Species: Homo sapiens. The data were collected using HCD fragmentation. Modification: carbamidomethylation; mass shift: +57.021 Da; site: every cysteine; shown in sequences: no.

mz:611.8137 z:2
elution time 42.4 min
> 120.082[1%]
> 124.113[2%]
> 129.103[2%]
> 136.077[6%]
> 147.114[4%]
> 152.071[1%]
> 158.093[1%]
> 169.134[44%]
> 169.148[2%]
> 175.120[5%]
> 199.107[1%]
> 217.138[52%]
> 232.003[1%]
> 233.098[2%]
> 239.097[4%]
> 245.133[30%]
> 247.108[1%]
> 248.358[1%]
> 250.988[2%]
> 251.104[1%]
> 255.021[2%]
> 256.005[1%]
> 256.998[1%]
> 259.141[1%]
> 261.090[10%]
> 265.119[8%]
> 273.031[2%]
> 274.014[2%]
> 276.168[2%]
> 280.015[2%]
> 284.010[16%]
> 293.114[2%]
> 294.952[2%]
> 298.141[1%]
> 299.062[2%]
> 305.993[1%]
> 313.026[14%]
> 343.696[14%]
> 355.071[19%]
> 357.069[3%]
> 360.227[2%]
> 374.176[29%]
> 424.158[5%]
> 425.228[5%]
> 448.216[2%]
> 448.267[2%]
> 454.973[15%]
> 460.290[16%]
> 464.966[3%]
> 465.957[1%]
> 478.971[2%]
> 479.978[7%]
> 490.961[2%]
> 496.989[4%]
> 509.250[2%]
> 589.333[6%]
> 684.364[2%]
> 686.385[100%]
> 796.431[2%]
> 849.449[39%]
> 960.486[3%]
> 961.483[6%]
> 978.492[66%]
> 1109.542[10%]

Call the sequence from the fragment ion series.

The precursor at m/z 611.8137, charge 2+, has a neutral mass of 1221.613 Da.

y series, C-terminal end first, starting from the mass of water plus a proton (19.018):
y1 175.120: +156.102 = R
y2 276.168: +101.048 = T
y4 460.290: +184.122 = a gap (could be A + L/I, in either order)
y5 589.333: +129.043 = E
y6 686.385: +97.052 = P
y7 849.449: +163.064 = Y
y8 978.492: +129.043 = E
y9 1109.542: +131.050 = M
The gap from the last y ion to the whole peptide (MH+) is 113.08, which corresponds to L/I

Reading the b ions from the N-terminus, with a proton (1.007) as the start:
b2 245.133: +244.126 = a gap (could be F + P, or L/I + M, in either order)
b3 374.176: +129.043 = E

Combined: LMEYPE[184.122 Da]TR. These steps give only the mass of each gap. L = Leu or Ile.

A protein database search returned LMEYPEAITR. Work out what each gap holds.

184.122 = AI (calculated 184.121)
Total: 1221.606 Da calculated, 1221.613 Da from the precursor.

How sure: high, 99%
Peak annotations: 136.077 imm Y | 158.093 y1-NH3 | 175.120 y1 | 217.138 a2 | 233.098 internal ME-CO | 245.133 b2 | 259.141 y2-NH3 | 261.090 internal ME | 265.119 internal EY-CO | 276.168 y2 | 293.114 internal EY | 298.141 internal PEA | 343.696 y6^2 | 374.176 b3 | 424.158 internal MEY | 425.228 y7^2 | 460.290 y4 | 589.333 y5 | 686.385 y6 | 849.449 y7 | 960.486 y8-H2O | 978.492 y8 | 1109.542 y9